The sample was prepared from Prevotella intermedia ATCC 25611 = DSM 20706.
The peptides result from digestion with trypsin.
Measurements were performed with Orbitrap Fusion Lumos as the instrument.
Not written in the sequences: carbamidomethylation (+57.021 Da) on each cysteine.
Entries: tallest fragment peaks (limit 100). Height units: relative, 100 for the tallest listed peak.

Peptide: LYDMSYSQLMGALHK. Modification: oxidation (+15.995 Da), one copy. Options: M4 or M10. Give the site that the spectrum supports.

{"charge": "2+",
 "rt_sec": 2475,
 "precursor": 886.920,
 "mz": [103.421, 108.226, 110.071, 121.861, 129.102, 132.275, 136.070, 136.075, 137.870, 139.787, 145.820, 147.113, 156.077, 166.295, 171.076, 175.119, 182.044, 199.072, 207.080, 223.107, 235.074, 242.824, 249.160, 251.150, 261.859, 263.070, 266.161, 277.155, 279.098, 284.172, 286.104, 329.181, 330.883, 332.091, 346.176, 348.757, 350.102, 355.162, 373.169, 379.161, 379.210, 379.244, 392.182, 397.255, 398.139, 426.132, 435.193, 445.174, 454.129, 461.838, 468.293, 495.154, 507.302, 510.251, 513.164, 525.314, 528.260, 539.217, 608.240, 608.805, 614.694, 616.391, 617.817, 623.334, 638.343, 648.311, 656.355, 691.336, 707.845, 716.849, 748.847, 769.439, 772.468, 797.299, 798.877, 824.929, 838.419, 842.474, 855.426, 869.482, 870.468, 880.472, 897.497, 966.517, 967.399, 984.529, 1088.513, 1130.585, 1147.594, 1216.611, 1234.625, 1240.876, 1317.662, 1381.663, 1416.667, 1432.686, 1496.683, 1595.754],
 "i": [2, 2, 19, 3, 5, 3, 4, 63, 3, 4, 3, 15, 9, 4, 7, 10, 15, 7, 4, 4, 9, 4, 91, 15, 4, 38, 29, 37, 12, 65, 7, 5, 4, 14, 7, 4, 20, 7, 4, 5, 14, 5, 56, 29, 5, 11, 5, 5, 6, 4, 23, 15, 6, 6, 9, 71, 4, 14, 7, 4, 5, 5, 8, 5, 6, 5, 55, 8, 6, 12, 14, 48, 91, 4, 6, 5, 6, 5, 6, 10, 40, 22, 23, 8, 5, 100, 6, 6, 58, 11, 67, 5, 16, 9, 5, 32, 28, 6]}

The evidence from y9 at 984.529, y10 at 1147.594 and y11 at 1234.625 fits M4 and not M10. The modification is located at M4, i.e. LYDM[Oxidation]SYSQLMGALHK.

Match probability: 99%
Peak annotations: 147.113 y1 | 284.172 y2 | 397.255 y3 | 468.293 y4 | 525.314 y5 | 656.355 y6 | 769.439 y7 | 897.497 y8 | 984.529 y9 | 1147.594 y10 | 1234.625 y11 | 617.817 y11²⁺ | 1381.663 y12 | 691.336 y12²⁺ | 1496.683 y13 | 748.847 y13²⁺ | 277.155 b2 | 392.182 b3 | 539.217 b4 | 129.102 y1-H2O | 266.161 y2-H2O | 379.244 y3-H2O | 880.472 y8-NH3 | 966.517 y9-H2O | 1216.611 y11-H2O | 608.805 y11-H2O²⁺ | 1317.662 y12-CH4SO | 1432.686 y13-CH4SO | 716.849 y13-CH4SO²⁺ | 1595.754 y14-CH4SO | 608.240 b5-H2O | 249.160 a2 | 207.080 int(M[Oxidation]S-CO) | 235.074 int(M[Oxidation]S) | 251.150 int(LH) | 263.070 int(DM[Oxidation]) | 279.098 int(YD) | 329.181 int(SQL) | 332.091 int(DM[Oxidation]S-H2O) | 350.102 int(DM[Oxidation]S) | 379.161 int(YSQ) | 379.210 int(GALH) | 398.139 int(M[Oxidation]SY) | 426.132 int(YDM[Oxidation]) | 513.164 int(YDM[Oxidation]S) | 110.071 imm H | 136.075 imm Y